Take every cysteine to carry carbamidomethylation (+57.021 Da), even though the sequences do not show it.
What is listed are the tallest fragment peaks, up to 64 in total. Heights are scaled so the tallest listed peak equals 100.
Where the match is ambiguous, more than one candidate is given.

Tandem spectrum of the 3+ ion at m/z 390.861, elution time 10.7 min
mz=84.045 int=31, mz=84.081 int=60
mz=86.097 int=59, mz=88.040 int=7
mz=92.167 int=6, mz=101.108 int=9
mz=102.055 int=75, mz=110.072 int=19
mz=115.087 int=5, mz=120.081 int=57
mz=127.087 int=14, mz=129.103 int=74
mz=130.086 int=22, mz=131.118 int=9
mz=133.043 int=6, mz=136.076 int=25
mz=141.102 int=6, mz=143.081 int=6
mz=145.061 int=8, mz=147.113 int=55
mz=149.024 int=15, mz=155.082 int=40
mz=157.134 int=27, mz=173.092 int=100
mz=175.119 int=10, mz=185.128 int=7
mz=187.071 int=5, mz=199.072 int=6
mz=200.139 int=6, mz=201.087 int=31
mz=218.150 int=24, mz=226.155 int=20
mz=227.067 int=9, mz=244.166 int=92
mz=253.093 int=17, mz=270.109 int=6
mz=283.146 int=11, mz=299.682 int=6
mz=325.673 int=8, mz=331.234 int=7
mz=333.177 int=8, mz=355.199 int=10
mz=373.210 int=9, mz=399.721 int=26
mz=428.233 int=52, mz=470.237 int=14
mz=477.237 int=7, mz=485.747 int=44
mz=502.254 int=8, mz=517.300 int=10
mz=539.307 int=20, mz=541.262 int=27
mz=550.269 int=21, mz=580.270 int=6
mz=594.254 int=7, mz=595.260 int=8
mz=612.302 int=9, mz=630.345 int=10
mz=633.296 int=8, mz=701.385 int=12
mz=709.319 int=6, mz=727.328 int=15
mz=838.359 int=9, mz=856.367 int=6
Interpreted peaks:
mz,ion
147.113,y1 +K
244.166,y2 +P
373.210,y3 +E
502.254,y4 +E
630.345,y5 +K
701.385,y6 +A
399.721,y7^2 +P
428.233,y8^2 +G
485.747,y9^2 +D
550.269,y10^2 +E
201.087,b2 +AE
129.103,y1-H2O
130.086,y1-NH3
226.155,y2-H2O
355.199,y3-H2O
477.237,y9-NH3^2
541.262,y10-H2O^2
173.092,a2
270.109,internal DGP
84.045,E-H2O immonium
84.081,K-NH3 immonium
88.040,D immonium
101.108,K immonium
102.055,E immonium
Assignment: AEDGPAKEEPK
ID confidence: firm
Theoretical neutral mass: 1169.5564 Da | Backbone bonds with an ion: 10 of 10 | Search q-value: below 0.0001 | Source protein: Neuromodulin (Gap43, P06837) | Location: 147-157 | Order not shown by the fragments: none

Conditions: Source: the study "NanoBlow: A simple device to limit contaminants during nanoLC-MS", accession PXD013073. Sample: Mus musculus. Sample conditions: material: brain tryptic digest; dose: 100 ng peptide injected. Digestion: trypsin. Setup: Q Exactive, HCD.